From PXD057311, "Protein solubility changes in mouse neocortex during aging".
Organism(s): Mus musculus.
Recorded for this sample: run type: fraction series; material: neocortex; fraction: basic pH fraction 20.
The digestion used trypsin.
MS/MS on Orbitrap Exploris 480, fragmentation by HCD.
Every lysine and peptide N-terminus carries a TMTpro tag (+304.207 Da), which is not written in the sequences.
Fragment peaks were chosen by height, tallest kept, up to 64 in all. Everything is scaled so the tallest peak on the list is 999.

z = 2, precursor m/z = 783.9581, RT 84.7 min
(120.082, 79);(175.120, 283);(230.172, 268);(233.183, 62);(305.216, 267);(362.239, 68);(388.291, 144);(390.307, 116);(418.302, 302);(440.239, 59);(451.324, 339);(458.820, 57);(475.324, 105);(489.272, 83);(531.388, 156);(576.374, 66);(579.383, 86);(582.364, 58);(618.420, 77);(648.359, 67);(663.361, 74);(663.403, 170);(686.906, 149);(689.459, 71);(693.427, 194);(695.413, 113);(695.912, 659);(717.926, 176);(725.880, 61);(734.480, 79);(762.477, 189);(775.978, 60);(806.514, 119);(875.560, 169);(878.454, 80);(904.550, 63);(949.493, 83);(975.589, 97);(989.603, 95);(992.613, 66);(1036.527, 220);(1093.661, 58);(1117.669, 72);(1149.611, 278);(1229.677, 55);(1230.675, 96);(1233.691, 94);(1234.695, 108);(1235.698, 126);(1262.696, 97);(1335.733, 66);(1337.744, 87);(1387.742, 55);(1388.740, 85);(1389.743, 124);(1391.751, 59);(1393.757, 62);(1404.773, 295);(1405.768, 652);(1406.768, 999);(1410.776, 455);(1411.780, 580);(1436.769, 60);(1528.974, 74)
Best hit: LLSASQAFAAQR
P(correct): 99%
Mods: only the fixed ones
Intensity explained: 22%
Bonds covered: 7 of 11
Protein: 1-acyl-sn-glycerol-3-phosphate acyltransferase epsilon (Agpat5, Q9D1E8)
Position in protein: 184-195
Protein's organism: Mus musculus
Neutral mass: 1565.902 Da
Residues the ladder does not order: S5-Q6, F8-Q11
Peaks accounted for: 175.12 is y1 +R; 663.36 is y6; 878.45 is y8 +SQ; 949.49 is y9 +A; 1036.53 is y10 +S; 1149.61 is y11 +L; 418.30 is b1 +L; 531.39 is b2 +L; 618.42 is b3 +S; 689.46 is b4 +A; 904.55 is b6 +SQ; 975.59 is b7 +A; 390.31 is a1; 120.08 is imm. F; 305.22 is intact tag
Likely co-fragmented peptide: GLTSVINQK, 2+, precursor 784.49. Ions: 451.32 is y1; 475.32 is b2; 576.37 is b3; 579.38 is y2; 663.40 is b4; 693.43 is y3; 762.48 is b5; 806.51 is y4; 875.56 is b6; 989.60 is b7; 992.61 is y6; 1093.66 is y7; 1117.67 is b8